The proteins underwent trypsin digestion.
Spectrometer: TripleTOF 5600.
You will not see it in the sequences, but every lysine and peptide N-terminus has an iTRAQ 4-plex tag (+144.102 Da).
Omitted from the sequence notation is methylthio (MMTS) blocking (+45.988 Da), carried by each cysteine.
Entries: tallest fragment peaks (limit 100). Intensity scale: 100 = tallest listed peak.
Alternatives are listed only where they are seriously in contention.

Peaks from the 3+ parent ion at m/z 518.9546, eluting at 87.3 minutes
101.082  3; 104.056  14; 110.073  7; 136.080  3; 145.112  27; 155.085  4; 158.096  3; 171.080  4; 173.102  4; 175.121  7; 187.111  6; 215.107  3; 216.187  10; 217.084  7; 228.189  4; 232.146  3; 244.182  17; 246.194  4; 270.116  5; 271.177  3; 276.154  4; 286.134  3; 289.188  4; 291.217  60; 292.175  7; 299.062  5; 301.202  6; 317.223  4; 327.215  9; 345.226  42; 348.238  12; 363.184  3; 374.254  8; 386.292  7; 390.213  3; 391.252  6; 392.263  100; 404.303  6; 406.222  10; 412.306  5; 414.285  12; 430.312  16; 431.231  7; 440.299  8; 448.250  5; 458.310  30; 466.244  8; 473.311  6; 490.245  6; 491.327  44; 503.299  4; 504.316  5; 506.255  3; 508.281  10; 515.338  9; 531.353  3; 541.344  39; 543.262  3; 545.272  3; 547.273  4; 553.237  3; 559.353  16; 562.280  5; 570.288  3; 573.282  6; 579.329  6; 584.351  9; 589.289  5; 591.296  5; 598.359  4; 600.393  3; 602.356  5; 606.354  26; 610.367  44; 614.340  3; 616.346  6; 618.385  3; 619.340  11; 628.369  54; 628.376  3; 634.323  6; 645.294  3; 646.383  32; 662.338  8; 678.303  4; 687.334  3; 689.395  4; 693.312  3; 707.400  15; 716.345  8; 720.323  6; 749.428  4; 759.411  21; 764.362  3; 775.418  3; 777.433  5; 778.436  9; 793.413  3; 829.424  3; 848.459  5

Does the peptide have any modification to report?
No modifications to list.

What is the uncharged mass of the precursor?
The m/z less the proton mass (1.00728), all multiplied by 3, is 1553.842 Da.

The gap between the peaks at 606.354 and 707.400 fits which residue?
Gap: 101.046 | Match: threonine (T) | Residue mass: 101.048

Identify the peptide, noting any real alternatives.
  VTLTSMATDVTK (99%)

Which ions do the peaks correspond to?
392.263 = y2 | 291.217 = y1 | 491.327 = y3 | 345.226 = b2 | 541.344 = b4-H2O | 646.383 = b5 | 458.310 = b3 | 606.354 = y4 | 759.411 = b6-H2O | 559.353 = b4 | 430.312 = a3 | 707.400 = y5 | 327.215 = b2-H2O | 778.436 = y6 | 440.299 = b3-H2O | 374.254 = y2-H2O | 490.245 = y8-NH3^2 | 473.311 = y3-H2O | 777.433 = b6 | 848.459 = b7 | 749.428 = a6 | 689.395 = y5-H2O | 317.223 = a2 | 628.376 = b5-H2O

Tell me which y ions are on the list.
y1, y2, y3, y4, y5 and y6.

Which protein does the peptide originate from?
DUF3568 family protein (A4H96_14340, A0A179B6P9), residues 100 to 111; it is shared, with other genes numbering 1.